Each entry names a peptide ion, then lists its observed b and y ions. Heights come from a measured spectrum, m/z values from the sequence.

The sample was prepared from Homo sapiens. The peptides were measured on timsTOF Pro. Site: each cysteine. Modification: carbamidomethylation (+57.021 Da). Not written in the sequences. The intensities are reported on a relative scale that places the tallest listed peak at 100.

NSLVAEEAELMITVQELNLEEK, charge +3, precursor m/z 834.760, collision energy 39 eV
276.155 ... 71 [y_2]
315.166 ... 75 [b_3]
632.325 ... 81 [y_5]
745.409 ... 71 [y_6]
874.452 ... 100 [y_7]
943.437 ... 22 [b_9]
1002.510 ... 57 [y_8]
1101.579 ... 18 [y_9]

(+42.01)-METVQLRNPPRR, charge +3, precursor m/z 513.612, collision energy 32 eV
303.101 ... 60 [b_2]
404.149 ... 70 [b_3]
428.273 ... 25 [y_3]
518.810 ... 99 [y_8++]
525.326 ... 77 [y_4]
568.344 ... 100 [y_9++]
618.868 ... 86 [y_10++]
639.369 ... 38 [y_5]
682.859 ... 36 [b_11++]
683.389 ... 61 [y_11++]
795.470 ... 51 [y_6]
1014.504 ... 33 [b_8]

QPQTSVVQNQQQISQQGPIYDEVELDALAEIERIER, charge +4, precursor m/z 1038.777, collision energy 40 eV
740.394 ... 56 [b_7]
868.452 ... 40 [b_8]
944.516 ... 47 [y_7]
950.487 ... 71 [y_16++]
1032.018 ... 100 [y_17++]
1165.597 ... 54 [y_20++]
1199.674 ... 36 [y_10]
1238.612 ... 43 [b_11]
1293.656 ... 43 [y_22++]
1337.172 ... 59 [y_23++]
1566.787 ... 41 [b_14]

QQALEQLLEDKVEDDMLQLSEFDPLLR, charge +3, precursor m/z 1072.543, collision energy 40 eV
498.340 ... 64 [y_4]
570.288 ... 93 [b_5]
613.367 ... 56 [y_5]
698.347 ... 74 [b_6]
760.435 ... 87 [y_6]
811.431 ... 100 [b_7]
820.412 ... 93 [b_14++]
889.478 ... 56 [y_7]
924.515 ... 72 [b_8]
943.446 ... 47 [b_16++]
976.510 ... 68 [y_8]
1024.522 ... 70 [y_17++]
1064.017 ... 71 [b_18++]
1089.594 ... 59 [y_9]
1120.559 ... 67 [b_19++]
1203.099 ... 39 [y_20++]
1217.652 ... 61 [y_10]
1228.597 ... 94 [b_21++]
1302.131 ... 69 [b_22++]

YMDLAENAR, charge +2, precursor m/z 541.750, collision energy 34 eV
410.138 ... 52 [b_3]
489.242 ... 37 [y_4]
560.279 ... 89 [y_5]
673.363 ... 100 [y_6]
788.390 ... 29 [y_7]
919.430 ... 46 [y_8]

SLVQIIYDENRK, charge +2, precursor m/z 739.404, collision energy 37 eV
300.192 ... 81 [b_3]
428.250 ... 88 [b_4]
541.334 ... 67 [b_5]
654.419 ... 60 [b_6]
661.326 ... 31 [y_5]
824.390 ... 68 [y_6]
937.474 ... 100 [y_7]
1050.558 ... 52 [y_8]
1178.616 ... 61 [y_9]
1277.685 ... 36 [y_10]

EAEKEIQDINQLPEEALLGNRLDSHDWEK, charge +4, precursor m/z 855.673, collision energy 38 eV
458.225 ... 25 [b_4]
462.235 ... 37 [y_3]
472.222 ... 57 [b_8++]
528.764 ... 47 [b_9++]
649.815 ... 36 [b_11++]
791.902 ... 45 [y_13++]
828.410 ... 100 [b_7]
943.437 ... 5 [b_8]
1004.990 ... 35 [y_17++]
1056.521 ... 36 [b_9]
1061.532 ... 53 [y_18++]
1170.564 ... 17 [b_10]
1182.583 ... 39 [y_20++]
1298.622 ... 28 [b_11]

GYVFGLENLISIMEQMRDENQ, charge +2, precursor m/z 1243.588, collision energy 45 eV
390.162 ... 100 [y_3]
505.189 ... 98 [y_4]
661.290 ... 93 [y_5]
766.377 ... 14 [b_7]
792.331 ... 83 [y_6]
1106.588 ... 59 [b_10]

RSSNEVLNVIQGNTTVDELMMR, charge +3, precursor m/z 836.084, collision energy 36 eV
393.709 ... 100 [b_7++]
437.200 ... 30 [y_3]
450.730 ... 55 [b_8++]
500.265 ... 70 [b_9++]
548.262 ... 35 [y_9++]
550.284 ... 46 [y_4]
556.807 ... 67 [b_10++]
574.258 ... 49 [b_5]
620.836 ... 49 [b_11++]
649.347 ... 57 [b_12++]
673.326 ... 56 [b_6]
679.327 ... 15 [y_5]
697.824 ... 43 [y_12++]
754.366 ... 19 [y_13++]
756.892 ... 69 [b_14++]
786.410 ... 41 [b_7]
794.354 ... 46 [y_6]
893.422 ... 30 [y_7]
900.453 ... 45 [b_8]
978.985 ... 60 [b_18++]
994.470 ... 35 [y_8]
999.522 ... 45 [b_9]
1088.541 ... 43 [y_19++]
1095.517 ... 21 [y_9]
1112.606 ... 41 [b_10]
1209.560 ... 28 [y_10]
1266.582 ... 36 [y_11]
1394.640 ... 35 [y_12]
1507.724 ... 6 [y_13]

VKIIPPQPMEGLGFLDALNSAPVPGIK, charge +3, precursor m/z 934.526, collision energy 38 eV
414.271 ... 100 [y_4]
454.339 ... 40 [b_4]
610.392 ... 60 [y_6]
647.872 ... 66 [y_13++]
681.429 ... 13 [y_7]
754.421 ... 69 [b_14++]
768.461 ... 24 [y_8]
776.503 ... 18 [b_7]
810.963 ... 50 [b_15++]
868.476 ... 62 [b_16++]
882.504 ... 70 [y_9]
903.995 ... 89 [b_17++]
1133.639 ... 19 [b_10]
1181.652 ... 41 [y_12]

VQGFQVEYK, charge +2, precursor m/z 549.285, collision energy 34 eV
310.176 ... 67 [y_2]
432.224 ... 100 [b_4]
439.219 ... 87 [y_3]
538.287 ... 84 [y_4]
666.346 ... 64 [y_5]
813.414 ... 55 [y_6]
870.436 ... 89 [y_7]
998.494 ... 44 [y_8]

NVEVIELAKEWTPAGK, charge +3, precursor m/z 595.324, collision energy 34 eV
372.224 ... 62 [y_4]
473.272 ... 89 [y_5]
494.267 ... 100 [y_9++]
671.872 ... 96 [y_12++]
788.394 ... 76 [y_7]
916.489 ... 49 [y_8]
987.526 ... 71 [y_9]
1100.610 ... 72 [y_10]

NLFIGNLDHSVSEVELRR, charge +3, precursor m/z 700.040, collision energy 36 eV
375.203 ... 49 [b_3]
444.304 ... 41 [y_3]
545.308 ... 57 [b_5]
605.814 ... 7 [b_11++]
606.328 ... 96 [y_10++]
663.842 ... 100 [y_11++]
672.415 ... 54 [y_5]
720.384 ... 67 [y_12++]
777.405 ... 7 [y_13++]
805.916 ... 75 [y_14++]
862.458 ... 75 [y_15++]
935.992 ... 80 [y_16++]
1074.590 ... 42 [y_9]
1297.654 ... 7 [b_12]